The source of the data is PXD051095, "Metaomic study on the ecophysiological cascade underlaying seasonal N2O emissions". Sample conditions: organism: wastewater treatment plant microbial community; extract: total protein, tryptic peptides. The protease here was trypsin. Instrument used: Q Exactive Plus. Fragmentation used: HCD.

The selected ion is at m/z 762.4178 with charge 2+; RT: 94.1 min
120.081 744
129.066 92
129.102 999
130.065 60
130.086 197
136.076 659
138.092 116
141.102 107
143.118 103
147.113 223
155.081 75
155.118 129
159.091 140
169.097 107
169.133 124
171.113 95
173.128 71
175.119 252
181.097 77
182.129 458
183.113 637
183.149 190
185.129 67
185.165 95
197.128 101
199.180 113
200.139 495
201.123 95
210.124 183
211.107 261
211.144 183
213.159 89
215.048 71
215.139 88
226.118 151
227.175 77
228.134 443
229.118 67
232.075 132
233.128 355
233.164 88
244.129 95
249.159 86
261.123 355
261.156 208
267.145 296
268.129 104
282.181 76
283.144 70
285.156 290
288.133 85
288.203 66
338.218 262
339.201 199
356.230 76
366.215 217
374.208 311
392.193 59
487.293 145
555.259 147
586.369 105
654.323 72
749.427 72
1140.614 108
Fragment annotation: y1 (147.113), y2 (261.156), y3 (392.193), y4 (555.259), y5 (654.323), y9 (1140.614), b2 (228.134), b3 (285.156), y1-H2O (129.102), y1-NH3 (130.086), y2-NH3 (244.129), b2-H2O (210.124), b2-NH3 (211.107), b3-H2O (267.145), b3-NH3 (268.129), b4-H2O (366.215), a2 (200.139), int PYI (374.208), int PYII (487.293), int PYIIVY (749.427), imm. Y (136.076)
Proposed sequence: QVGVPYIIVYMNK, probability 99%
Molecular formula: C72H114N16O18S
Order not fixed by the main ion series: Q1-V2, P5-I8